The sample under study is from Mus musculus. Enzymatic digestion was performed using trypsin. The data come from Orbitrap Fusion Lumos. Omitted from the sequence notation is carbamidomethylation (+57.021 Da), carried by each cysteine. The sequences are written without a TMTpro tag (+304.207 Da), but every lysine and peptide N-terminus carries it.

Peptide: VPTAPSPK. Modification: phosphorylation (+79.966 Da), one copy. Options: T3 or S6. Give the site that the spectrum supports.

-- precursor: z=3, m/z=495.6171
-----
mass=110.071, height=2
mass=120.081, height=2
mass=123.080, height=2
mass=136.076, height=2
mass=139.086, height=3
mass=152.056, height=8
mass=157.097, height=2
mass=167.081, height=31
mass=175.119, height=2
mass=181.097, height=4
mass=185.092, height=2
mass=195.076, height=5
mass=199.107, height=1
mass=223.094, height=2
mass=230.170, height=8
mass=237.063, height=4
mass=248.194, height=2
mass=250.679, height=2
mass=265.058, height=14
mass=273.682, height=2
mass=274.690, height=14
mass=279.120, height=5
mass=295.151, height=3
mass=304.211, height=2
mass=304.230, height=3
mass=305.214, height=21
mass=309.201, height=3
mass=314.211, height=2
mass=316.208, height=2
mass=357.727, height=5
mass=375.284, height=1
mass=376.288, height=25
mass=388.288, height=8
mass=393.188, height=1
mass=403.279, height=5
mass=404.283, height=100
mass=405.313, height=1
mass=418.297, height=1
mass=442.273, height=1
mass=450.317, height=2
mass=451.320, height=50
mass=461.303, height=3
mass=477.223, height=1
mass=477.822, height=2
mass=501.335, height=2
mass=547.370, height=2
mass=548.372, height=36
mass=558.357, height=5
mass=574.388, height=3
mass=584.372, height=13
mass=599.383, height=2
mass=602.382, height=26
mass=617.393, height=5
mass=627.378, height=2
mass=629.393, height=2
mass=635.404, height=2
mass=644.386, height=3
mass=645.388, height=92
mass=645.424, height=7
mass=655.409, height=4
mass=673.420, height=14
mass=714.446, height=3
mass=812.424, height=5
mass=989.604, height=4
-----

The evidence from b3 at 602.382, b4 at 673.420 and y4 at 812.424 fits S6 and not T3. The position is S6, as in VPTAPS(+79.97)PK.

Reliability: 99%
Peaks accounted for: 181.097 (int(PT-H2O)) | 199.107 (int(PT)) | 237.063 (int(PS(+79.97)-CO)) | 265.058 (int(PS(+79.97))) | 274.690 (y2++) | 305.214 (whole tag) | 309.201 (y3-H3PO4++) | 357.727 (y4-H3PO4++) | 376.288 (a1) | 404.283 (b1) | 451.320 (y1) | 501.335 (b2) | 548.372 (y2) | 574.388 (a3) | 584.372 (b3-H2O) | 602.382 (b3) | 617.393 (y3-H3PO4) | 645.424 (a4) | 655.409 (b4-H2O) | 673.420 (b4) | 714.446 (y4-H3PO4) | 812.424 (y4)